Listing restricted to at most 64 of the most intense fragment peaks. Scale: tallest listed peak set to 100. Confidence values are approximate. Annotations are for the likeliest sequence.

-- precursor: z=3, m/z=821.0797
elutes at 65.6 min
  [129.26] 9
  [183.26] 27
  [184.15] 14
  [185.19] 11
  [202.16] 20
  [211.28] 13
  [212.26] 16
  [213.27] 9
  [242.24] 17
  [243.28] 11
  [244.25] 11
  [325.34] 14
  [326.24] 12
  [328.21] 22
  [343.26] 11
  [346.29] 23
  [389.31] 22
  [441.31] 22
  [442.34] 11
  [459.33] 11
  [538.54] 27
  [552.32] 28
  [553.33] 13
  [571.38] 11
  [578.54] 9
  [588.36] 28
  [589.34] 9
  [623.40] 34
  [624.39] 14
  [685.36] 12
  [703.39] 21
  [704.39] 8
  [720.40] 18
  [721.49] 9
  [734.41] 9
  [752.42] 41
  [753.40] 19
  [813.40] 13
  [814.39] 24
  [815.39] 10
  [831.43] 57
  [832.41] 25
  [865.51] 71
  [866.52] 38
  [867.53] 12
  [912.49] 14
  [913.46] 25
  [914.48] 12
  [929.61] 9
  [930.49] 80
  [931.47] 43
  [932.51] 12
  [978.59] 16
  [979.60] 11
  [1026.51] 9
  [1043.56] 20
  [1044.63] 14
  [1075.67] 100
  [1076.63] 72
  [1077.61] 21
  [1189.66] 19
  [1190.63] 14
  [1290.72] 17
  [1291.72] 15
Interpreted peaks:
389.31: y4
552.32: y5
623.40: y6
752.42: y7
865.51: y8
978.59: y9
1075.67: y10
538.54: y10^2+
1189.66: y11
1290.72: y12
202.16: b2
346.29: b4
459.33: b5
588.36: b6
703.39: b7
831.43: b8
930.49: b9
1043.56: b10
734.41: y7-H2O
328.21: b4-H2O
441.31: b5-H2O
813.40: b8-H2O
814.39: b8-NH3
912.49: b9-H2O
913.46: b9-NH3
1026.51: b10-NH3
553.33: y5 isotope
589.34: b6 isotope
624.39: y6 isotope
704.39: b7 isotope
753.40: y7 isotope
815.39: b8-NH3 isotope
832.41: b8 isotope
866.52: y8 isotope
914.48: b9-NH3 isotope
931.47: b9 isotope
979.60: y9 isotope
1044.63: b10 isotope
1076.63: y10 isotope
1190.63: y11 isotope
1291.72: y12 isotope
Best match: (cam)-SGGSLEDQVIQTNPILEAYGNAK
Match confidence: 50%
Alternatives: none
Precursor neutral mass: 2460.217 Da

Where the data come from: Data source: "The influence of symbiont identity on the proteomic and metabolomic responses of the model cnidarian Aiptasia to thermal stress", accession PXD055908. Material from Exaiptasia diaphana was analysed. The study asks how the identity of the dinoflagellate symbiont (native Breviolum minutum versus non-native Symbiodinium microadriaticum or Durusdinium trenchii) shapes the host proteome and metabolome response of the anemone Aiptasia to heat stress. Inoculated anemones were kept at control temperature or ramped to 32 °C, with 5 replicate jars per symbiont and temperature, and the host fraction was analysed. Sample conditions: material: host tissue fraction (symbionts removed). Protease: trypsin. Instrument: Orbitrap Fusion Lumos (fragmentation by HCD). Fragments were measured at unit resolution, so match them within 0.5 m/z.